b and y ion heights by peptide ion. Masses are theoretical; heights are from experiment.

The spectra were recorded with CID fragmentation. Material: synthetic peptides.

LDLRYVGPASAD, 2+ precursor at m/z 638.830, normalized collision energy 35
205.082=300 y2
292.114=800 y3
342.202=100 b3
409.232=100 b7 2+
457.758=200 b8 2+
460.204=2800 y5
493.277=800 b9 2+
498.303=1200 b4
517.225=7402 y6
524.775=1100 y10 2+
536.793=2600 b10 2+
572.311=5600 b11 2+
582.288=700 y11 2+
616.294=2400 y7
661.367=1200 b5
760.435=9999 b6
779.357=1000 y8
817.457=3601 b7
914.509=200 b8
935.458=400 y9
985.547=3300 b9
1048.542=500 y10
1072.579=1400 b10

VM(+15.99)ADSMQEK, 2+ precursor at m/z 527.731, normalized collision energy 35
247.111=1600 b2
276.155=500 y2
318.148=800 b3
404.214=500 y3
433.175=800 b4
478.197=1999 y8 2+
535.254=100 y4
622.286=1300 y5
651.248=300 b6
737.313=1899 y6
779.306=600 b7
808.351=9999 y7
908.349=500 b8
955.386=500 y8

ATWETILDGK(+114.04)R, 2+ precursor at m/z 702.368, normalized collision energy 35
359.171=100 b3
417.257=1200 y2
458.764=200 y7 2+
474.278=9999 y3
488.214=800 b4
523.285=200 y8 2+
589.305=6699 y4
615.312=1100 b10 2+
616.325=3999 y9 2+
666.849=2700 y10 2+
815.473=3200 y6
916.521=3200 y7
930.457=1200 b8
987.478=600 b9
1045.564=1100 y8
1229.616=500 b10
1231.643=200 y9

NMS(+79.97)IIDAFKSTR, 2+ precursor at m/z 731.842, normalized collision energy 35
246.091=300 b2
276.167=300 y2
355.203=200 y6 2+
363.199=800 y3
412.717=200 y7 2+
413.089=200 b3
469.259=700 y8 2+
491.294=900 y4
525.801=1600 y9 2+
526.173=800 b4
594.262=900 b10 2+
609.300=2700 y10 2+
638.362=7201 y5
639.257=2099 b5
644.786=800 b11 2+
674.820=9999 y11 2+
709.399=9501 y6
754.284=300 b6
824.426=2199 y7
825.321=500 b7
937.510=1400 y8
1050.594=1300 y9
1187.517=400 b10
1217.593=400 y10
1288.564=300 b11

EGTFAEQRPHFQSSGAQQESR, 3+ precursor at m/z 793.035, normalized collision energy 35
262.151=900 y2
288.119=300 b3
388.188=200 y7 2+
391.194=400 y3
431.704=200 y8 2+
460.217=300 b8 2+
475.220=100 y9 2+
506.225=200 b5
519.252=500 y4
539.250=100 y10 2+
577.273=1300 b10 2+
612.784=600 y11 2+
635.267=300 b6
647.311=1100 y5
650.807=1800 b11 2+
681.313=500 y12 2+
714.836=2800 b12 2+
718.348=1000 y6
729.840=3501 y13 2+
758.352=1200 b13 2+
763.326=500 b7
775.369=5898 y7
801.868=200 b14 2+
807.890=3100 y14 2+
830.379=300 b15 2+
862.401=2900 y8
865.898=800 b16 2+
871.919=6601 y15 2+
919.427=1899 b8
929.927=400 b17 2+
936.441=9101 y16 2+
949.433=5600 y9
971.959=9999 y17 2+
993.956=600 b18 2+
1016.480=200 b9
1045.494=3899 y18 2+
1058.478=3300 b19 2+
1077.492=2800 y10
1096.017=500 y19 2+
1101.994=300 b20 2+
1124.528=200 y20 2+
1153.538=1000 b10
1224.560=2300 y11
1300.607=200 b11
1428.666=100 b12
1458.672=200 y13

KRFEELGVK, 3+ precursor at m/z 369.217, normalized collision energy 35
147.113=3999 y1
273.168=3999 y5 2+
303.203=7997 y3
337.690=1999 y6 2+
416.287=3999 y4
480.269=9999 b8 2+
489.274=9999 y8 2+
545.329=1999 y5

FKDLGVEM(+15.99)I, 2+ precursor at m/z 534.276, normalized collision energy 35
276.171=1300 b2
279.137=2099 y2
391.198=1000 b3
395.211=300 b7 2+
408.180=5000 y3
460.742=1300 y8 2+
468.728=9999 b8 2+
504.282=3601 b4
507.248=1100 y4
561.303=700 b5
564.270=2700 y5
660.372=9799 b6
677.354=700 y6
789.414=3000 b7
792.381=2099 y7
920.476=500 y8
936.450=2099 b8

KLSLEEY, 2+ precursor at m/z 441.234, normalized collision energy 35
182.081=7402 y1
242.186=1400 b2
311.124=3300 y2
329.218=600 b3
350.697=700 b6 2+
553.250=700 y4
571.345=5000 b5
640.282=1300 y5
700.388=9999 b6
753.367=100 y6

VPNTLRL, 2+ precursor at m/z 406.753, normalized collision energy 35
197.128=400 b2
341.206=400 b6 2+
357.219=9999 y6 2+
401.287=300 y3
502.335=400 y4
616.378=1500 y5
713.430=700 y6

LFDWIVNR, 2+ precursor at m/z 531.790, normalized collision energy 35
175.119=200 y1
261.160=2099 b2
289.162=1200 y2
376.187=1999 b3
388.230=4099 y3
401.714=200 y6 2+
475.248=300 y7 2+
501.314=3100 y4
562.266=1300 b4
675.350=2099 b5
687.394=2900 y5
774.419=900 b6
802.421=9999 y6
888.461=200 b7
949.489=600 y7

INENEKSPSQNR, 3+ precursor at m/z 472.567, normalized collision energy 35
228.134=1200 b2
289.162=100 y2
301.156=1899 y5 2+
344.672=700 y6 2+
357.177=400 b3
408.720=800 y7 2+
417.220=500 y3
504.252=600 y4
530.263=1700 y9 2+
594.784=9999 y10 2+
600.262=200 b5
601.305=1500 y5
651.805=5400 y11 2+
688.337=500 y6
728.357=400 b6
815.389=400 b7
816.432=200 y7